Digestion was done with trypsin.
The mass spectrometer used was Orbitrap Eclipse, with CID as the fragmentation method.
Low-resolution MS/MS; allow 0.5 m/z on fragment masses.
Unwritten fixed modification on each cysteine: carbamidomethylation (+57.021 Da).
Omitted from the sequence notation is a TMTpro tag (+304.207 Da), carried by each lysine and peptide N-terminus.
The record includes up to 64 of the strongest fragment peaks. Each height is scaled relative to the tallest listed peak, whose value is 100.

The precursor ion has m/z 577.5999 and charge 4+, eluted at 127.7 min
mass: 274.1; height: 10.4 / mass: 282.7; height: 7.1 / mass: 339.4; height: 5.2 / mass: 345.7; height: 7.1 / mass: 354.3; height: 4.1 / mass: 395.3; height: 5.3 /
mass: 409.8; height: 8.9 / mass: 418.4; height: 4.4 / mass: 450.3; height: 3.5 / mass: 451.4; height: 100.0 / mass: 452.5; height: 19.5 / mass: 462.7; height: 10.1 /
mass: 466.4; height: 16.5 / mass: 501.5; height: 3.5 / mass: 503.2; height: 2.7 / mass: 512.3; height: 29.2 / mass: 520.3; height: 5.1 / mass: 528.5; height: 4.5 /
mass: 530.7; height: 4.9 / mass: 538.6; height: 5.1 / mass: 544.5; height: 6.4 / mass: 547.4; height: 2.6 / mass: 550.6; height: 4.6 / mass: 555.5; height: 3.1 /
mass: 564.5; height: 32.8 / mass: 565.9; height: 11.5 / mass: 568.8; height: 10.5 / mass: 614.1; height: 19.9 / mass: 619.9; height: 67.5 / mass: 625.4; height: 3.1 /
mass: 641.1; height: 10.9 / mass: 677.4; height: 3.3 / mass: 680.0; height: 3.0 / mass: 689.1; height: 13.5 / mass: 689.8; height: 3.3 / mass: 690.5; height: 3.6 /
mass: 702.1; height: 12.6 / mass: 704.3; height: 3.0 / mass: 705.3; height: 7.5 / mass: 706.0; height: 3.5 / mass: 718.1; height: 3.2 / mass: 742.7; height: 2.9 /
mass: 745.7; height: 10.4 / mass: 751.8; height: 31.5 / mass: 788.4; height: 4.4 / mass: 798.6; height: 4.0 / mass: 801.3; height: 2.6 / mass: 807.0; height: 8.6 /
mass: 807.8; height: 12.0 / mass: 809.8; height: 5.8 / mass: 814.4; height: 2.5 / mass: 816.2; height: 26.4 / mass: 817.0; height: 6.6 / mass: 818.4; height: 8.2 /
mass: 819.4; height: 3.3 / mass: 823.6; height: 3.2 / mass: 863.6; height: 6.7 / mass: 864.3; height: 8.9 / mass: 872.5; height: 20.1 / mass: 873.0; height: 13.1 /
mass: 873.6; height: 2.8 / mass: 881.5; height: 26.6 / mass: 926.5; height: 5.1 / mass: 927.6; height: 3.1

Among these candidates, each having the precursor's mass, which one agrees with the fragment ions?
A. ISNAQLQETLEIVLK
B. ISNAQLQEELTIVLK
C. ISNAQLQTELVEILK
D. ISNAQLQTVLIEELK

Option C, ISNAQLQTELVEILK. b and y ions that find a matching peak: 10 for A, 10 for B, 13 for C and 10 for D.

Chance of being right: 0.99
Peak identities: 418.4 is b(1), 451.4 is y(1), 452.5 is y(1) M+1, 564.5 is y(2), 689.1 is y(9)²⁺, 690.5 is b(4), 702.1 is b(10)²⁺, 745.7 is y(10)²⁺, 751.8 is b(11)²⁺, 807.0 is b(12)-H2O²⁺, 816.2 is b(12)²⁺, 818.4 is b(5), 819.4 is b(5) M+1, 872.5 is b(13)²⁺